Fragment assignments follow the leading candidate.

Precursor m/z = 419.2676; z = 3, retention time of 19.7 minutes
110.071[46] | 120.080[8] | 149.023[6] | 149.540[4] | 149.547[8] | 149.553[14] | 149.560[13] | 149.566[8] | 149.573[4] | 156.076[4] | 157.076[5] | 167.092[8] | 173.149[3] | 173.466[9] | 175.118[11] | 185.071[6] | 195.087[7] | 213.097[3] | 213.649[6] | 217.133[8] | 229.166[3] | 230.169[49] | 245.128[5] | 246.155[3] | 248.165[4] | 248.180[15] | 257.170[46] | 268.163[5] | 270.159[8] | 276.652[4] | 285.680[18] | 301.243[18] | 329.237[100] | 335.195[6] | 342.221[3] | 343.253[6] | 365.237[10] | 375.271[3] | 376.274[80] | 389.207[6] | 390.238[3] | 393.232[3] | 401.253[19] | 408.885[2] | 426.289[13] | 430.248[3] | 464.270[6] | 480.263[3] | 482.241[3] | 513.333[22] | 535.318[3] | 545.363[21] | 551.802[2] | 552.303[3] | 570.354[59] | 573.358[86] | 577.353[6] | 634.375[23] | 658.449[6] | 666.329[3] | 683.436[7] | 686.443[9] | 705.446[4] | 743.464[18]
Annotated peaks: 110.071: immonium H | 120.080: immonium F | 167.092: int(GH-CO) | 195.087: int(GH) | 217.133: int(PF-CO) | 230.169: intact tag | 245.128: int(PF) | 257.170: y2++ | 285.680: y3++ | 301.243: a1 | 329.237: b1 | 342.221: y4++ | 376.274: y1 | 426.289: b2 | 513.333: y2 | 545.363: a3 | 570.354: y3 | 573.358: b3 | 658.449: a4 | 683.436: y4 | 686.443: b4 | 743.464: b5
Putative IDs:
1. [TMT6plex]-VPFIGHK[TMT6plex]	near certain, 99%
Error: -3.5 ppm | Matched intensity: 71% | Cleavages seen: 6 of 6 | Protein's organism: Chaetomium thermophilum | Observed mass: 1254.781 Da

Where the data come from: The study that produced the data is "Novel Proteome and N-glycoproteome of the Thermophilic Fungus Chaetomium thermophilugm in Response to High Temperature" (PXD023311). organism=Thermochaetoides thermophila. Experimental condition: strain: CGMCC 3.17990; material: mycelium; medium: CCM medium; time: 3 days growth; temperature: 30, 50 and 55 °C mixed in one TMT set; fraction: 14. Digestion was done with trypsin. The measurements used Q Exactive Plus as the mass spectrometer and HCD for fragmentation.